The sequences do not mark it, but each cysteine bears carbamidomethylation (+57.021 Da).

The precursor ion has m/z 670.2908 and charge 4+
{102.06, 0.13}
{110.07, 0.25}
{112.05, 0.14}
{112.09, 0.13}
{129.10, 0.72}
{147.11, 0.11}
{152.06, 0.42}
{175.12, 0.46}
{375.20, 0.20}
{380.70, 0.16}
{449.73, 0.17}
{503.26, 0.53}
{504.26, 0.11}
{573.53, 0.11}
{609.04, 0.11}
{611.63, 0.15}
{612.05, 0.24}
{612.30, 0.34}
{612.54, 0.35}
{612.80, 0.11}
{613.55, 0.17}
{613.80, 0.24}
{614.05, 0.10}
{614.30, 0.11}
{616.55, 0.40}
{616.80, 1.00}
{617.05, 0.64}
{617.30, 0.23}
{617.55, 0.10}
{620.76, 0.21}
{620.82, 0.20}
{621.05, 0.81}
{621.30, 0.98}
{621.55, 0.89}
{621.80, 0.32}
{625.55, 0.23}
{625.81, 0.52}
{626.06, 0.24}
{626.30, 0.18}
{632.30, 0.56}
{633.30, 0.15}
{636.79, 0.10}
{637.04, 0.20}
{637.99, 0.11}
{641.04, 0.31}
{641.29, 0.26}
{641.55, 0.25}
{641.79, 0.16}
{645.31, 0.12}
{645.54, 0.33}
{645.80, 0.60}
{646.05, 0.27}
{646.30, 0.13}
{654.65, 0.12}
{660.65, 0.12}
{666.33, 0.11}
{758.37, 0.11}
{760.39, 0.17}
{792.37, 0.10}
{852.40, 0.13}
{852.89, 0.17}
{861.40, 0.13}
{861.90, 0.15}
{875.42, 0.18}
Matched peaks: nothing assigned
Peptide call: unassigned
Neutral mass: 2677.134 Da

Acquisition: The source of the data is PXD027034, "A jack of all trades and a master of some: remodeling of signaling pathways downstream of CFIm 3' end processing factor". Taxon: Homo sapiens. Experimental condition: material: cultured cells (cell line). For these measurements the instrument was Q Exactive HF. MS2 resolution: low (0.5 m/z tolerance).